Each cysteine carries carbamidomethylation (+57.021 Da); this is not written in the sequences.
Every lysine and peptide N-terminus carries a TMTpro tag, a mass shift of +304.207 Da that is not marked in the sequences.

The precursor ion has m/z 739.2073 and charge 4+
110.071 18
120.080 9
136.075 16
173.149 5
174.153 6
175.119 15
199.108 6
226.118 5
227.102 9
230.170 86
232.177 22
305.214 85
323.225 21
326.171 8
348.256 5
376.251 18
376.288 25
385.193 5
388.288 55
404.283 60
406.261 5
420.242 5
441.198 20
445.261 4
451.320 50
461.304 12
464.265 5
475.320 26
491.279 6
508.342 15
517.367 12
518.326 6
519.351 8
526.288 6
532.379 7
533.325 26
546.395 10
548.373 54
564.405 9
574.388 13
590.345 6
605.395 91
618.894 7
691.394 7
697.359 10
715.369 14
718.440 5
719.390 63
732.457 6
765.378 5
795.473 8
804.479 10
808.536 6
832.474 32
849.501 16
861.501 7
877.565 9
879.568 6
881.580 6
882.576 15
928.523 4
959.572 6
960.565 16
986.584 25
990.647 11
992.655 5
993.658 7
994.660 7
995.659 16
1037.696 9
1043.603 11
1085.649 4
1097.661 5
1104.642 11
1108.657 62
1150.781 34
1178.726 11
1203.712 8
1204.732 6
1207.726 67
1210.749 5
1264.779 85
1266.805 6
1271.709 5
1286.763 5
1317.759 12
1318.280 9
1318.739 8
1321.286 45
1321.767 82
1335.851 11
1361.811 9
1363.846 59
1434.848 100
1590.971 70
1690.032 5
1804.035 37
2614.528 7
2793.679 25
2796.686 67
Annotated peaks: 305.214 -> intact tag, 326.171 -> internal VPE, 376.288 -> a1, 404.283 -> b1, 441.198 -> internal PEVD, 451.320 -> y1, 519.351 -> y4²⁺, 533.325 -> b2, 548.373 -> y2, 590.345 -> b3, 605.395 -> y3, 691.394 -> a4, 718.440 -> internal DIKG, 719.390 -> b4, 732.457 -> internal GEIK, 795.473 -> b9²⁺, 804.479 -> a5, 832.474 -> b5, 986.584 -> internal PEVDIK, 1037.696 -> y4, 1150.781 -> y5, 1264.779 -> b6, 1335.851 -> a7, 1363.846 -> b7, 1590.971 -> y9, 1690.032 -> y10, 1804.035 -> b11
Likeliest peptide: VEGEIKVPEVDIKGPK
Conf.: 0.99
Elemental formula: C110[13C]28H233N23[15N]8O37
Monoisotopic mass: 2952.8006 Da
Share of listed intensity explained: 43%
Cleavages seen: 13 of 15
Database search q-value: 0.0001
From protein: AHNAK nucleoprotein (Ahnak, E9Q616)
Organism: Mus musculus

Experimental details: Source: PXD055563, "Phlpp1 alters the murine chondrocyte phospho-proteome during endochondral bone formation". organism=Mus musculus. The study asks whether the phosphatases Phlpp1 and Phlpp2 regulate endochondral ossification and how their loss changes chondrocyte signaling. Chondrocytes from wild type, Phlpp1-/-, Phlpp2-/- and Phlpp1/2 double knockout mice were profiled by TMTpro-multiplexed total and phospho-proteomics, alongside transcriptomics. Sample conditions: material: chondrocytes; extract: total protein (unenriched); fraction: 08. Proteolysis was carried out with trypsin. Mass spectrometer: Orbitrap Fusion Lumos.